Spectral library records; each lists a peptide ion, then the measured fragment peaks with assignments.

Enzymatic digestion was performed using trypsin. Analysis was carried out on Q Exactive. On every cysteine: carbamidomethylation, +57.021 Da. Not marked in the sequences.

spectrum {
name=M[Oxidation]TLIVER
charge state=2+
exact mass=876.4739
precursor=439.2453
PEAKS
  (102.055) 1042 (imm E)
  (110.072) 3479
  (112.087) 721 (imm R-NH3)
  (112.179) 1439
  (113.072) 393
  (116.071) 819
  (120.081) 4590
  (129.066) 821
  (129.103) 3948
  (130.086) 2128
  (132.081) 467
  (135.569) 471
  (136.076) 5762
  (141.066) 507
  (147.113) 3406
  (157.134) 9438
  (158.092) 793 (y1-NH3)
  (169.133) 1019
  (175.119) 7119 (y1)
  (185.093) 674 (b2-CH4SO)
  (185.129) 1956
  (185.164) 451
  (187.086) 517
  (187.144) 604
  (197.129) 4287
  (199.180) 444
  (200.138) 800
  (201.124) 549
  (207.112) 1593
  (215.139) 2332
  (221.095) 770 (a2)
  (223.144) 599
  (224.499) 489
  (225.124) 972
  (227.174) 542
  (244.092) 801
  (246.124) 1165
  (249.092) 715 (b2)
  (254.147) 453
  (257.160) 532
  (272.133) 768
  (274.118) 1283
  (289.161) 1821
  (304.161) 909 (y2)
  (308.172) 569
  (313.186) 1038
  (317.175) 925
  (339.705) 534
  (386.202) 786 (y3-NH3)
  (403.229) 6162 (y3)
  (516.316) 6650 (y4)
  (564.290) 1175
  (629.399) 5728 (y5)
  (629.492) 544
  (635.326) 1421
  (644.054) 629
  (691.315) 10000
  (730.438) 1340 (y6)
  (740.427) 3142
  (801.323) 703
}
Match confidence: 99%

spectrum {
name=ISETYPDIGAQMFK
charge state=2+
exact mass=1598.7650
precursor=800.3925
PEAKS
  (101.071) 1060 (imm Q)
  (102.055) 1266 (imm E)
  (120.081) 1790 (imm F)
  (129.102) 916 (y1-H2O)
  (130.086) 660 (y1-NH3)
  (136.076) 2930 (imm Y)
  (147.113) 1274 (y1)
  (169.134) 563
  (173.129) 982 (a2)
  (183.113) 1443 (b2-H2O)
  (185.092) 597
  (187.144) 3013
  (189.087) 538
  (201.124) 1696 (b2)
  (204.139) 558
  (213.087) 3389
  (215.139) 1844
  (217.081) 1445
  (219.113) 720
  (226.118) 606
  (231.097) 538
  (234.124) 1137
  (237.123) 1316
  (249.160) 556
  (257.125) 967 (GAQ internal)
  (262.118) 1450
  (265.118) 831
  (294.181) 1121 (y2)
  (298.176) 614
  (300.119) 3943 (SET-H2O internal)
  (312.156) 1272 (b3-H2O)
  (318.130) 2423 (SET internal)
  (326.171) 1100 (PDI internal)
  (329.183) 1479
  (333.156) 1072
  (343.236) 1278
  (376.148) 640 (YPD internal)
  (388.164) 553 (GAQM internal)
  (397.184) 1151
  (413.203) 1466 (b4-H2O)
  (425.220) 1099 (y3)
  (426.232) 586
  (431.217) 638 (b4)
  (435.187) 548
  (454.234) 754
  (463.182) 1060
  (514.300) 784
  (536.252) 617 (y4-NH3)
  (553.281) 1127 (y4)
  (582.288) 1354 (PDIGAQ internal)
  (637.329) 657
  (681.337) 2681 (y6)
  (713.333) 974
  (739.409) 5044
  (782.477) 1294
  (794.418) 2778 (y7)
  (840.459) 2062
  (909.444) 1246 (y8)
  (953.541) 2866
  (1006.504) 10000 (y9)
  (1008.496) 635
  (1052.600) 1558
  (1123.645) 1376
  (1169.554) 738 (y10)
}
Match confidence: 99%

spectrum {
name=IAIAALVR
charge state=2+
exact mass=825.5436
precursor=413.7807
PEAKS
  (102.056) 434
  (104.053) 1086
  (110.072) 568
  (112.088) 596 (imm R-NH3)
  (113.072) 399
  (115.087) 551
  (116.071) 571
  (120.081) 2588
  (129.102) 716
  (130.088) 239
  (130.098) 186
  (131.118) 225
  (133.043) 371
  (136.076) 926
  (142.098) 212
  (157.134) 7358 (a2)
  (158.092) 922 (y1-NH3)
  (175.120) 5166 (y1)
  (185.129) 6665 (b2)
  (185.165) 499 (LV-CO internal)
  (187.144) 646
  (201.122) 204
  (204.081) 216
  (211.144) 326
  (213.160) 311 (LV internal)
  (215.140) 232
  (216.099) 201
  (226.082) 199
  (229.063) 451
  (229.131) 294
  (232.075) 622
  (244.093) 317
  (246.091) 1157
  (246.157) 387
  (256.166) 4097 (AIA internal)
  (257.162) 1195 (y2-NH3)
  (274.187) 260 (y2)
  (298.212) 215 (b3)
  (327.203) 597 (AIAA internal)
  (327.240) 296
  (345.227) 262
  (352.638) 236
  (355.234) 456 (AALV internal)
  (358.109) 224
  (369.251) 242 (b4)
  (370.247) 813 (y3-NH3)
  (375.134) 1229
  (387.272) 655 (y3)
  (389.161) 292
  (391.164) 356
  (406.185) 1989
  (441.286) 305 (y4-NH3)
  (458.310) 3970 (y4)
  (473.284) 331
  (512.321) 345 (y5-NH3)
  (513.958) 200
  (519.269) 1268
  (529.347) 10000 (y5)
  (586.368) 281
  (597.415) 305
  (620.319) 1217
  (642.431) 8828 (y6)
  (701.355) 207
  (713.466) 7593 (y7)
}
Match confidence: 99%

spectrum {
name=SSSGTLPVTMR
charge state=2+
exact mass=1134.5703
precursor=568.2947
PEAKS
  (101.072) 245
  (102.056) 740
  (110.072) 414
  (116.071) 150
  (129.066) 901
  (136.076) 252
  (145.061) 243 (SG internal)
  (147.077) 1400 (a2)
  (147.113) 199
  (157.061) 906 (b2-H2O)
  (159.077) 201 (GT internal)
  (169.134) 899 (PV-CO internal)
  (175.072) 908 (b2)
  (175.120) 1360 (y1)
  (183.113) 177 (VT-H2O internal)
  (187.145) 322 (TL-CO internal)
  (196.072) 195
  (197.130) 593 (PV internal)
  (199.072) 183
  (200.103) 262
  (201.124) 397 (VT internal)
  (205.101) 309 (TM-CO internal)
  (215.140) 232 (TL internal)
  (226.083) 342
  (226.156) 229
  (228.098) 904 (SGT-H2O internal)
  (229.118) 435
  (233.097) 317 (TM internal)
  (244.093) 430 (b3-H2O)
  (246.108) 562 (SGT internal)
  (251.151) 259
  (254.151) 165
  (275.172) 172
  (280.166) 198 (PVT-H2O internal)
  (289.133) 190 (y2-NH3)
  (297.121) 157
  (298.177) 698 (PVT internal)
  (301.116) 212 (b4-H2O)
  (306.159) 300 (y2)
  (312.156) 190
  (313.187) 868
  (315.130) 243
  (315.179) 423
  (350.221) 166
  (364.236) 203
  (366.141) 280
  (374.240) 207
  (384.152) 468
  (390.181) 520 (y3-NH3)
  (402.161) 335 (b5-H2O)
  (407.207) 481 (y3)
  (427.156) 234
  (429.217) 183 (PVTM internal)
  (506.276) 325 (y4)
  (511.300) 276
  (586.307) 836 (y5-NH3)
  (603.330) 10000 (y5)
  (624.385) 252
  (716.414) 1562 (y6)
  (817.462) 865 (y7)
  (856.471) 194 (y8-H2O)
  (874.481) 1527 (y8)
  (943.500) 331 (y9-H2O)
  (961.516) 1848 (y9)
}
Match confidence: 99%